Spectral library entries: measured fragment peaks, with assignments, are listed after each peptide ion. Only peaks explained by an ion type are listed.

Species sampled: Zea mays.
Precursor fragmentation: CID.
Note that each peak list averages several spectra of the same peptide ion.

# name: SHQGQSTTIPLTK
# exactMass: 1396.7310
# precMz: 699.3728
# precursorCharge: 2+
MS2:
moz=458.29, rel=100, ann=y4
moz=940.43, rel=70, ann=b9
moz=1045.57, rel=46, ann=y10
moz=690.85, rel=39, ann=prec-NH3(2+)
moz=1173.63, rel=38, ann=y11
moz=922.43, rel=31, ann=b9-H2O
moz=690.36, rel=30, ann=prec-H2O(2+)
moz=353.15, rel=30, ann=b3
moz=225.09, rel=29, ann=b2
moz=860.50, rel=26, ann=y8
moz=655.85, rel=22, ann=y12(2+)
moz=827.35, rel=19, ann=b8
moz=538.23, rel=17, ann=b5
moz=809.34, rel=16, ann=b8-H2O
moz=672.42, rel=12, ann=y6
moz=539.23, rel=11, ann=b5 isotope
moz=625.26, rel=11, ann=b6
moz=726.30, rel=10, ann=b7
moz=912.43, rel=10, ann=a9
moz=587.32, rel=8, ann=y11(2+)
moz=571.37, rel=8, ann=y5
moz=248.16, rel=8, ann=y2
moz=1157.62, rel=7, ann=y11-NH3 isotope
moz=1156.60, rel=7, ann=y11-NH3
moz=1150.57, rel=7, ann=b11
moz=440.28, rel=7, ann=y4-H2O
moz=335.14, rel=7, ann=b3-H2O
moz=988.56, rel=6, ann=y9
moz=708.30, rel=6, ann=b7-H2O
moz=1155.61, rel=5, ann=y11-H2O
moz=519.24, rel=5, ann=b10(2+)
moz=607.25, rel=5, ann=b6-H2O
END
Estimated probability: 99%